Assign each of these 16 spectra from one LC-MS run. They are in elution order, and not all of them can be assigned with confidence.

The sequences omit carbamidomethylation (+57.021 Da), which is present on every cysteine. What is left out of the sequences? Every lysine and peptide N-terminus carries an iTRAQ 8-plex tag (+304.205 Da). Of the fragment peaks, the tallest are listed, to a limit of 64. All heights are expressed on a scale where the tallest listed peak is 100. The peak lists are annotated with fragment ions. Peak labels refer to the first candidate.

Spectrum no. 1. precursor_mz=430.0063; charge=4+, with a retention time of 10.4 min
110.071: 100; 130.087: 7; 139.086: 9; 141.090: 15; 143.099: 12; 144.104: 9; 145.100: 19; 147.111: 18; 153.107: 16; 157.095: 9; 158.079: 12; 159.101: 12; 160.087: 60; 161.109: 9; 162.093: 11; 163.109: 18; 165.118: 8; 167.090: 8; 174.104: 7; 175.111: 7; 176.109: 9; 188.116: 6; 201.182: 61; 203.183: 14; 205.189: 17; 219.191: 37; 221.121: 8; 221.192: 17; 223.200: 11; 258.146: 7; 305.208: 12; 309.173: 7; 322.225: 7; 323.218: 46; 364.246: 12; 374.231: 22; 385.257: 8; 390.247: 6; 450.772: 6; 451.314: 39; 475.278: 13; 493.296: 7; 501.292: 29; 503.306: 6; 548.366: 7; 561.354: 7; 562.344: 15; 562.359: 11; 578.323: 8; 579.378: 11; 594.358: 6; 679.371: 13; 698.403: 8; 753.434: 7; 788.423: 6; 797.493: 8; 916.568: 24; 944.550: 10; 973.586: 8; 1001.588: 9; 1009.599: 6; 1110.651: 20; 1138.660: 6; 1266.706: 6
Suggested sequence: no reliable match

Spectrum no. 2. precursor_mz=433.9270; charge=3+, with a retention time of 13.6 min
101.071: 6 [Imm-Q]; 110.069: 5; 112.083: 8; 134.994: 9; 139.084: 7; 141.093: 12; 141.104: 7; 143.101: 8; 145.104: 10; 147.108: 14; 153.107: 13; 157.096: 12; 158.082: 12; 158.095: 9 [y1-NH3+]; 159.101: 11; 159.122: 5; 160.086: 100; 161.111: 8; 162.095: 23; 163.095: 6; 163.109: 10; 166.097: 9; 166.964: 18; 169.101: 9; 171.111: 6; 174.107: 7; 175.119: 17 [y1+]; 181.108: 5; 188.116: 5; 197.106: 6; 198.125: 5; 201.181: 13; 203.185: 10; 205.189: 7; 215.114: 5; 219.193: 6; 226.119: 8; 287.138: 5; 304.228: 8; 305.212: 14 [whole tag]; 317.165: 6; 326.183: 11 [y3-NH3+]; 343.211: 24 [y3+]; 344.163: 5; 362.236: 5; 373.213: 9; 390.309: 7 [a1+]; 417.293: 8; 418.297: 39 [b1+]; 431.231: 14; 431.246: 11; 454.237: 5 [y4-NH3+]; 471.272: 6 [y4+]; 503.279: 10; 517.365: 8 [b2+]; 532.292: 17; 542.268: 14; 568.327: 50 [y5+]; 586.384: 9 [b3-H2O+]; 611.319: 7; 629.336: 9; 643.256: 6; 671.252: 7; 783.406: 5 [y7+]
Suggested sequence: IVSQPQPAR (prob. 0.99)

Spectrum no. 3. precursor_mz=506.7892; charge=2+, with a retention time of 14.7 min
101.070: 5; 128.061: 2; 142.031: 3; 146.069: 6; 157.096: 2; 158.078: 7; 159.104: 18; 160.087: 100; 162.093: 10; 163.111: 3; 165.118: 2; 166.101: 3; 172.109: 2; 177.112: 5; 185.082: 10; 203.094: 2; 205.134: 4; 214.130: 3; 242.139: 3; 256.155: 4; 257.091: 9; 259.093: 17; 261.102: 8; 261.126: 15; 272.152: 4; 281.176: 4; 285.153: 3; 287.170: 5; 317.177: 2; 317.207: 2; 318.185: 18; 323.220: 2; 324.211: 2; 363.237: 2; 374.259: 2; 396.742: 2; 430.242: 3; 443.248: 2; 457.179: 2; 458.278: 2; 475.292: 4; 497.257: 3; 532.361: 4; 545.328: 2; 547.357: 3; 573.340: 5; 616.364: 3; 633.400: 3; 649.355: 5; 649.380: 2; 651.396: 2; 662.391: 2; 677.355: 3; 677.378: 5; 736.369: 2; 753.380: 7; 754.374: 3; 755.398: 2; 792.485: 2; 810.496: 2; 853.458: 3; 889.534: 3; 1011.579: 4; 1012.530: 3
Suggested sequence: none found

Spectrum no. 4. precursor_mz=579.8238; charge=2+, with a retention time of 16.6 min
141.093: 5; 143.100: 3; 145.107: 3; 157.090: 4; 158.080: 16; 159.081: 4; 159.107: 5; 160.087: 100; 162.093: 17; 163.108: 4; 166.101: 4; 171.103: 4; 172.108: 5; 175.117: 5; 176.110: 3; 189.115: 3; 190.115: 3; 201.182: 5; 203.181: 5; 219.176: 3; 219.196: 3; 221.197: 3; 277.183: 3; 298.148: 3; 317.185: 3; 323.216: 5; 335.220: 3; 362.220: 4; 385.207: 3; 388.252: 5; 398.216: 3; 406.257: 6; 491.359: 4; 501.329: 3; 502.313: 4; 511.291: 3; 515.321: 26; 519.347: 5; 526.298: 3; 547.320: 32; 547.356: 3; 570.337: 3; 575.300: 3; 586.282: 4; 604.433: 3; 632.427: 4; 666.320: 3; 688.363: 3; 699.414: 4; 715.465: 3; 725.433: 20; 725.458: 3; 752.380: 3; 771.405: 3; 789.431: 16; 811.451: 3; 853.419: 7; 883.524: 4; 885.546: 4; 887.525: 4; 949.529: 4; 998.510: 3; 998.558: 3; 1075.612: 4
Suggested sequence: none found

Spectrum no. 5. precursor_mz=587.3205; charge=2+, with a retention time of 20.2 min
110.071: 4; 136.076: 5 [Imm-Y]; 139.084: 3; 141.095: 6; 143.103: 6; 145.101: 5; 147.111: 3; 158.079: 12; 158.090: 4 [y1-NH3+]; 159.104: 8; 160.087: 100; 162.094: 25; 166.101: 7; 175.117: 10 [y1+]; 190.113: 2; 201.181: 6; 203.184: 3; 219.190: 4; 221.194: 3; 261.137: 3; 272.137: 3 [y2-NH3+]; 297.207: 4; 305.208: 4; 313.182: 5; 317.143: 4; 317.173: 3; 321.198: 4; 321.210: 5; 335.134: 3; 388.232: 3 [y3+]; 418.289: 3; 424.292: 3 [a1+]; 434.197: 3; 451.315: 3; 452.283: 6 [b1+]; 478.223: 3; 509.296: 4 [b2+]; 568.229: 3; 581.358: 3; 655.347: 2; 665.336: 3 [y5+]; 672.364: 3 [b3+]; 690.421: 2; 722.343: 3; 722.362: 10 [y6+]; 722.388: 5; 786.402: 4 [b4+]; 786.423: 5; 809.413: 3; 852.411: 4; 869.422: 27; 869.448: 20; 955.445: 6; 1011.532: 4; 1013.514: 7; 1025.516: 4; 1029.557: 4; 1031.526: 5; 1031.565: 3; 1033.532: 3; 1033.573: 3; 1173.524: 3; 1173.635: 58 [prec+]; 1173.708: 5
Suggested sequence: FGYNVNR (prob. 0.90)

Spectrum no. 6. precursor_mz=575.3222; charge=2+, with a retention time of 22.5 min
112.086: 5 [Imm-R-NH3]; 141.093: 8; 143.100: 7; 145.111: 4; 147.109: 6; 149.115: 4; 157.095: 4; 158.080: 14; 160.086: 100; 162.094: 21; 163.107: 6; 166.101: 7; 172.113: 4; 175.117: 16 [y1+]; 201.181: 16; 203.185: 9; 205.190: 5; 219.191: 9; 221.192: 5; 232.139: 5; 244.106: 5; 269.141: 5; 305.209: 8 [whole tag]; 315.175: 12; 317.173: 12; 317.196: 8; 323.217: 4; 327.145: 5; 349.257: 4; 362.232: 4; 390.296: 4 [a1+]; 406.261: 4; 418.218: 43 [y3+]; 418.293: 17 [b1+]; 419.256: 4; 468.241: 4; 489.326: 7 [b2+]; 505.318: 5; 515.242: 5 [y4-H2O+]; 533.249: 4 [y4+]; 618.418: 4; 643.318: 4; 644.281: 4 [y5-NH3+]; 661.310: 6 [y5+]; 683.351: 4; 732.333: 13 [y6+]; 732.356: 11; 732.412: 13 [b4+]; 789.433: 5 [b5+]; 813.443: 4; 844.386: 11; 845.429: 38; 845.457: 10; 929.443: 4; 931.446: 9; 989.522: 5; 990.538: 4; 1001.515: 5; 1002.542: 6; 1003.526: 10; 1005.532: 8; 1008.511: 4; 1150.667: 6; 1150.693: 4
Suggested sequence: LAQDGWR (prob. 0.99)

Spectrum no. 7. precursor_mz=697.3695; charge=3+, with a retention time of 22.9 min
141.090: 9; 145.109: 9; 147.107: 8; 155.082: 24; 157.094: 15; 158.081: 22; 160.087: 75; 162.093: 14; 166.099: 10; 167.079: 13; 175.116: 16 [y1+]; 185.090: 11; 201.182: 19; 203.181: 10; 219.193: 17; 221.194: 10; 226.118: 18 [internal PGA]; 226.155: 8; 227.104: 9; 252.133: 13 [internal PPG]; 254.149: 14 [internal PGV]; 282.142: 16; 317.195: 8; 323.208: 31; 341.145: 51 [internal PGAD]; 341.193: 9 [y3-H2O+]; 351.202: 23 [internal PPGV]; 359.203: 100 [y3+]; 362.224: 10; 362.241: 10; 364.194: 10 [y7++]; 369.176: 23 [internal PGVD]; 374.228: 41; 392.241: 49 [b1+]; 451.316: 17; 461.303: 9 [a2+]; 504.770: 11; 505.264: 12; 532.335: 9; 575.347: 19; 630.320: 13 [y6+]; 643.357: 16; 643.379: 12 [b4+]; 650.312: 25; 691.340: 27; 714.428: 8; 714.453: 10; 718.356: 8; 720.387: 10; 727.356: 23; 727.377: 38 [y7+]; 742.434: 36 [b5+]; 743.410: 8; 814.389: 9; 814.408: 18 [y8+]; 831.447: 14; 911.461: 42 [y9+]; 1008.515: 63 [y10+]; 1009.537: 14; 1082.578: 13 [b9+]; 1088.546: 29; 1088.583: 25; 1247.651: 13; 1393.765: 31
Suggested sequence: SPPGVPGADPPSPGVDPSR (prob. 0.90)

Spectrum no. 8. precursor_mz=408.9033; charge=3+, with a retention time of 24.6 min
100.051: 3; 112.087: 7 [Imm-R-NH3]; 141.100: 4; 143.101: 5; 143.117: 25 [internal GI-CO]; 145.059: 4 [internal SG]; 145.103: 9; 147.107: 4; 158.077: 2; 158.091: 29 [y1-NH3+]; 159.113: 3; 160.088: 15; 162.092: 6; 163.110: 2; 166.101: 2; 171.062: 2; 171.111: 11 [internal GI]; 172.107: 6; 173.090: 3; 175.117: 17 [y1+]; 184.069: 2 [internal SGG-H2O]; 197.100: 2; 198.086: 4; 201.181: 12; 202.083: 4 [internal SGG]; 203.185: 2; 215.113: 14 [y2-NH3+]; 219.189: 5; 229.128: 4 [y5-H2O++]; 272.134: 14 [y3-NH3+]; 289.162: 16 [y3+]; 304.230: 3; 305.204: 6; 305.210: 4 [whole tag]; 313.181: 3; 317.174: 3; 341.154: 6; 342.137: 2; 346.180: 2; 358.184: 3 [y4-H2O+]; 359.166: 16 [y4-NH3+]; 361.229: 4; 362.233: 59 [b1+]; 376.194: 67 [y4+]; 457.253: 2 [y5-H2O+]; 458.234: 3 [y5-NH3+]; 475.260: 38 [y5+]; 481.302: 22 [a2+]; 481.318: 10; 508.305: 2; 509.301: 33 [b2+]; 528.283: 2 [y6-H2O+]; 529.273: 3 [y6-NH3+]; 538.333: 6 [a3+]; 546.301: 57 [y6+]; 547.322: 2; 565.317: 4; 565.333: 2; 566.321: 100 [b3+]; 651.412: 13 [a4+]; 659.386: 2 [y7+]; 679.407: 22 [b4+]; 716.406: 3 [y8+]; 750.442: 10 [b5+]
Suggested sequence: GFGIAVSGGR (prob. 0.99)

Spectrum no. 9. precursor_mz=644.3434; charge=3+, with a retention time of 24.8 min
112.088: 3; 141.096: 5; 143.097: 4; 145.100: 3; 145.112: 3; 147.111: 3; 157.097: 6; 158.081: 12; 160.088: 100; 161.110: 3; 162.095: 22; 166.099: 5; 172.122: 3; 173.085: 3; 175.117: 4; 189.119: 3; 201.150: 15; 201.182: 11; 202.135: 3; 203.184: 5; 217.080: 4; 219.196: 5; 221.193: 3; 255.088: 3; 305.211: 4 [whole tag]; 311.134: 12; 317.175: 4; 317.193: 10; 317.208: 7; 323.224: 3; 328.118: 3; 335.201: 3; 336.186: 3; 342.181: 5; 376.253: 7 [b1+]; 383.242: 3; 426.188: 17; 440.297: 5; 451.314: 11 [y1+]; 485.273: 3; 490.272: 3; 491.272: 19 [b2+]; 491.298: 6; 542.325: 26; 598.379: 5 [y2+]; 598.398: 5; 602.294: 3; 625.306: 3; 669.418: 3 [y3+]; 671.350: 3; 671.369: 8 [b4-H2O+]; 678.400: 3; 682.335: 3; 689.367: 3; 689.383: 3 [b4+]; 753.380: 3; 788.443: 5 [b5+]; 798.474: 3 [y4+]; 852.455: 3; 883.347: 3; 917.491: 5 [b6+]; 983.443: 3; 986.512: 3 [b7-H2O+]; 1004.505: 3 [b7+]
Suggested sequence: ADPTVESEEAFK (prob. 0.99)

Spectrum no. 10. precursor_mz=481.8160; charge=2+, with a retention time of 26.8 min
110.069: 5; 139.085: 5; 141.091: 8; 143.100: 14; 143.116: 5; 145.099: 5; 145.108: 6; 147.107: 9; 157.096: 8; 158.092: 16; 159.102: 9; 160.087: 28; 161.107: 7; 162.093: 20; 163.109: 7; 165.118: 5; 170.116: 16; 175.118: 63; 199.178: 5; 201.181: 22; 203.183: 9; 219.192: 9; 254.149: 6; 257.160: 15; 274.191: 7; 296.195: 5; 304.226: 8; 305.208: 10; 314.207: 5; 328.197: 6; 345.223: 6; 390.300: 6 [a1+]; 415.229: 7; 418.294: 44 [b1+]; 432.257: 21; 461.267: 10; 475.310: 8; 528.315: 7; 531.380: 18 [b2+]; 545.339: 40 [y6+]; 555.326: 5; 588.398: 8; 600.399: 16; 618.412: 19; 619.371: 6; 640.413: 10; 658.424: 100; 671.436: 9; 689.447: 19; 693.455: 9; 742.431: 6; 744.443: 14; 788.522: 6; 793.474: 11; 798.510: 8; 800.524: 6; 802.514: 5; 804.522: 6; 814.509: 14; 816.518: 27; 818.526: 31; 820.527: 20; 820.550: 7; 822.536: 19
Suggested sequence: LLAAIAS (prob. 0.45); LLAALAS (prob. 0.15)

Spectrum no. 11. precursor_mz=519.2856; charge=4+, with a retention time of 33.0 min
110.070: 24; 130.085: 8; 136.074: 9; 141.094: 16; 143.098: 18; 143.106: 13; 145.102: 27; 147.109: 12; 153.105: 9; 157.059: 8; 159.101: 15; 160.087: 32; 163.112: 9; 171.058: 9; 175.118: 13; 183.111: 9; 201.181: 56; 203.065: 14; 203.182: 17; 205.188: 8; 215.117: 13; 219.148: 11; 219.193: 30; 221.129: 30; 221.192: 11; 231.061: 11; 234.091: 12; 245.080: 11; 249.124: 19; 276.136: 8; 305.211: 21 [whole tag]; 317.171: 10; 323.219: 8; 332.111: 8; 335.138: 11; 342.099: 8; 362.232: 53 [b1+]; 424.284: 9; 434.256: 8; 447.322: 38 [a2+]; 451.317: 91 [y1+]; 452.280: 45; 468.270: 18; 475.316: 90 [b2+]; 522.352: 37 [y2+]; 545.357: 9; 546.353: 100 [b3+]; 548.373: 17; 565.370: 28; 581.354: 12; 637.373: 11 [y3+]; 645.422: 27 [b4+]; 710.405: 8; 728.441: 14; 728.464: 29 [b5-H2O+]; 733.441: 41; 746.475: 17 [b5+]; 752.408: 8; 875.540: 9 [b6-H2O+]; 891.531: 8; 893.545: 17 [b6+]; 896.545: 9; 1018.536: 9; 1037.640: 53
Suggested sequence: GLAVTFVSDENDAK (prob. 0.98)

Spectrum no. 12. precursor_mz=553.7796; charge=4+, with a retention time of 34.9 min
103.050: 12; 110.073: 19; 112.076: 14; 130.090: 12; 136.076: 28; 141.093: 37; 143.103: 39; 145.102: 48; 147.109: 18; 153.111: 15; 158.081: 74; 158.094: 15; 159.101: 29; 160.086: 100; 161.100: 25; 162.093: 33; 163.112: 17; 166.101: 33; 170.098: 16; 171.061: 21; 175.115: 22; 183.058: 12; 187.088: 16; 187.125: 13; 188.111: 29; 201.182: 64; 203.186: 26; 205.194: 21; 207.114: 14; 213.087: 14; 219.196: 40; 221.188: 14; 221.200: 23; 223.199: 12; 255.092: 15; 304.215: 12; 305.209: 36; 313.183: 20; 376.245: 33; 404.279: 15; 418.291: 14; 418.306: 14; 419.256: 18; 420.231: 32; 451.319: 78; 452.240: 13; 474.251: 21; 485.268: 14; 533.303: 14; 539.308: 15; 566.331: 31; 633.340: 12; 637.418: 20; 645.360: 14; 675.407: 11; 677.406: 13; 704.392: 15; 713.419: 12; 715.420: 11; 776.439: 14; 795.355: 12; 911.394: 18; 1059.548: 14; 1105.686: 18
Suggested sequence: unknown

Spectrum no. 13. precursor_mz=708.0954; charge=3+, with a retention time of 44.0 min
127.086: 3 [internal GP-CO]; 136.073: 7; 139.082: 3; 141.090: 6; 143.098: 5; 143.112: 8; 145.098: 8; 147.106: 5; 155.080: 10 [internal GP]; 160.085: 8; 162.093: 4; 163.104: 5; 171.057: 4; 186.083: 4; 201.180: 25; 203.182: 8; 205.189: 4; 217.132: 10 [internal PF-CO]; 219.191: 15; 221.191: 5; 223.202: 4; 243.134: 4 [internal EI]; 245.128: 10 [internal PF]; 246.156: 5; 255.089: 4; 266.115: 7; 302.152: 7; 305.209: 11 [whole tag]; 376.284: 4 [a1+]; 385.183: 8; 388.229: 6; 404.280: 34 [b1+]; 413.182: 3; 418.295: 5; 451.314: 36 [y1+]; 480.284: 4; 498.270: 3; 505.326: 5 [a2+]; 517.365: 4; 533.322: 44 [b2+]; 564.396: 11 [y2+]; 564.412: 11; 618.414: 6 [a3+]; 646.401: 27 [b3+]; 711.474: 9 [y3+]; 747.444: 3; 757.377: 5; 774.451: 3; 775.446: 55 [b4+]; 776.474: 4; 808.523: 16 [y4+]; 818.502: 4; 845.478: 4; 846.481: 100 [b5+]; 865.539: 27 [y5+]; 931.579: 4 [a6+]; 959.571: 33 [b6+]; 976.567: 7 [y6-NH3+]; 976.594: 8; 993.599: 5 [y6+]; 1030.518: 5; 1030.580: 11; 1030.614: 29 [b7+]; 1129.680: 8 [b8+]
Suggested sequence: VEIEAIAVQGPFIK (prob. 0.99)

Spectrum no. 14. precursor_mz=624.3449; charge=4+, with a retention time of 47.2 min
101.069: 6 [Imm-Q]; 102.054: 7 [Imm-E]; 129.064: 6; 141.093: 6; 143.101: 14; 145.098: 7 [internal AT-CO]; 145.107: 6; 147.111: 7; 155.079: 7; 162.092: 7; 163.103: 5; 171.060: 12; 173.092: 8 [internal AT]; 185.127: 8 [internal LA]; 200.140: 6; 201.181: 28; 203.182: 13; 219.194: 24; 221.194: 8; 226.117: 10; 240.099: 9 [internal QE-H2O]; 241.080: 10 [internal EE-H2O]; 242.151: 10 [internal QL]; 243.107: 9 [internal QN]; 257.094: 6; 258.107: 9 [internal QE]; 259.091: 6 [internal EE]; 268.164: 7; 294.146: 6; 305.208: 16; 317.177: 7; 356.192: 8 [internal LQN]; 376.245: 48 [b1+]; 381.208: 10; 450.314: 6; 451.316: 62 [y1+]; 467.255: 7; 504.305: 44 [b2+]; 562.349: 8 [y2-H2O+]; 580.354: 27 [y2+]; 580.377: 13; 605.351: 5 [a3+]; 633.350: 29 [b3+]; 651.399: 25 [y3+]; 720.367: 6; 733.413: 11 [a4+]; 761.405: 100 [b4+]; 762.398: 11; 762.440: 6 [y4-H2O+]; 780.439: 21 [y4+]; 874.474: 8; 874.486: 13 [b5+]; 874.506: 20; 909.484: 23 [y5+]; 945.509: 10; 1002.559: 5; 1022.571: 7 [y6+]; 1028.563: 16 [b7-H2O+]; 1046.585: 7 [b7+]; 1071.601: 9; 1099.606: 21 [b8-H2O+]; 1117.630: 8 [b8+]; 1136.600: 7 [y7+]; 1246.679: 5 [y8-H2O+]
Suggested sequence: AQEQLATALQNLEEAEK (prob. 0.99)

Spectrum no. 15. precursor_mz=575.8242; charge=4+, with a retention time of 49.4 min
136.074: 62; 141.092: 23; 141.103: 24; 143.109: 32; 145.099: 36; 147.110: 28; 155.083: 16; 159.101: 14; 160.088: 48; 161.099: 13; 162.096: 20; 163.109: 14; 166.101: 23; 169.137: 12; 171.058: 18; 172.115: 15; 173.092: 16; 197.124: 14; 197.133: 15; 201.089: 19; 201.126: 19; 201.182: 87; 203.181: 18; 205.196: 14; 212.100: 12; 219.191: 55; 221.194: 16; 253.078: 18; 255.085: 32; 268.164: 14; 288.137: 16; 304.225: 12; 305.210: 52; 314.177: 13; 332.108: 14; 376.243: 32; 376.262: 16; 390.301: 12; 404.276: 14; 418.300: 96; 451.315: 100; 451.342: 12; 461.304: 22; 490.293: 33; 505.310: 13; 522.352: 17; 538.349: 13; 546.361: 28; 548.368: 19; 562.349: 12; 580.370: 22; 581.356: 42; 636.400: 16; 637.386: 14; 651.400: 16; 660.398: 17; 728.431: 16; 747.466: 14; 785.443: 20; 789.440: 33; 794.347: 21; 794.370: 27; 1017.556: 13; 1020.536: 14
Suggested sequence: none found

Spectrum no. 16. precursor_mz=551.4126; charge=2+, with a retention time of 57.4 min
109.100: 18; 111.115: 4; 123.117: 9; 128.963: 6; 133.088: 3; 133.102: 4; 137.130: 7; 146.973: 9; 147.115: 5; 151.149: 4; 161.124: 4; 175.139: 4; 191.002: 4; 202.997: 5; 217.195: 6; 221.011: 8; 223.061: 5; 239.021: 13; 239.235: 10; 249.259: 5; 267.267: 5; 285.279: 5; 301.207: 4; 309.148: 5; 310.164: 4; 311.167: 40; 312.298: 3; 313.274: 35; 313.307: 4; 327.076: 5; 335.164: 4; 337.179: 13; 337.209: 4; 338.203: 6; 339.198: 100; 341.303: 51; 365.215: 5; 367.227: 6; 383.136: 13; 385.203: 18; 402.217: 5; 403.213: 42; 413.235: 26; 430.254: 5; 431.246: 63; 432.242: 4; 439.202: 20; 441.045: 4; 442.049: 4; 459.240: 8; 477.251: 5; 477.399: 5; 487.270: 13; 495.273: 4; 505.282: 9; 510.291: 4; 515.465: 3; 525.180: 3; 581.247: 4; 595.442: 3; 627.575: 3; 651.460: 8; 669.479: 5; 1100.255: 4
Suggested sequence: no peptide assigned

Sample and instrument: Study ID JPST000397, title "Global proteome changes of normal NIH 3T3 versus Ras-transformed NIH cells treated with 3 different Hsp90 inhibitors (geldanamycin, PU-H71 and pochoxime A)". Origin (species): Mus musculus. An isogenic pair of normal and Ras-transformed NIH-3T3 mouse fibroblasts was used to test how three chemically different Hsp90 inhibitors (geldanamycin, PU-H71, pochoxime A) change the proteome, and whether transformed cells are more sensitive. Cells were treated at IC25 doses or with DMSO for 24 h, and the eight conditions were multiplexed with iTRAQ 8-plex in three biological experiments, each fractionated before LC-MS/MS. Sample conditions: material: cultured fibroblast cells; time: 24 h treatment; medium: DMEM with 10% fetal bovine serum; mixed in run: normal NIH-3T3 and Ras-transformed NIH-3T3 cells treated with vehicle (DMSO), geldanamycin, PU-H71 or pochoxime A. Proteolysis was carried out with trypsin. Acquisition instrument: TripleTOF 5600.